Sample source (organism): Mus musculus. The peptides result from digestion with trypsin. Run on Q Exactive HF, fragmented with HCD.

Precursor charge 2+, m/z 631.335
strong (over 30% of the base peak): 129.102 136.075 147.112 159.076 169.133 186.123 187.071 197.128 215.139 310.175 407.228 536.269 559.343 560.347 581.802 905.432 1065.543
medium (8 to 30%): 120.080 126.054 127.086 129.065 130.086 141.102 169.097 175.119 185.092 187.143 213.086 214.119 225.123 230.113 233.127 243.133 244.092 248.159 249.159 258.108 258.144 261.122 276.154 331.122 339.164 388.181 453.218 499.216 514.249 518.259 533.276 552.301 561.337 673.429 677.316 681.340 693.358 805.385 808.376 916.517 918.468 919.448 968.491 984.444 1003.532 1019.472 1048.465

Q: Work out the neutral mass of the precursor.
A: It comes to 1260.655 Da, via (m/z − 1.00728) × 2.

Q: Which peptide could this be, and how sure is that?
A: VPPSTVEYLEK
Assignment confidence: 99%

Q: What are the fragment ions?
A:
  129.102 y(1)-H2O
  130.086 y(1)-NH3
  136.075 immonium Y
  147.112 y(1)
  169.133 a(2)
  197.128 b(2)
  258.144 y(2)-H2O
  276.154 y(2)
  514.249 PSTVE internal
  533.276 y(9)++
  552.301 y(4)
  581.802 y(10)++
  677.316 PSTVEY internal
  681.340 y(5)
  968.491 y(8)
  1065.543 y(9)

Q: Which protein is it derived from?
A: Mth938 domain-containing protein (Aamdc, Q8R0P4), residues 77 to 87.

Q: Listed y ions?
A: y1, y2, y4, y5, y8, y9 and y10.

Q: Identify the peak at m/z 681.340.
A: m/z 681.340: y(5), the last 5 residues (EYLEK), charge 1+.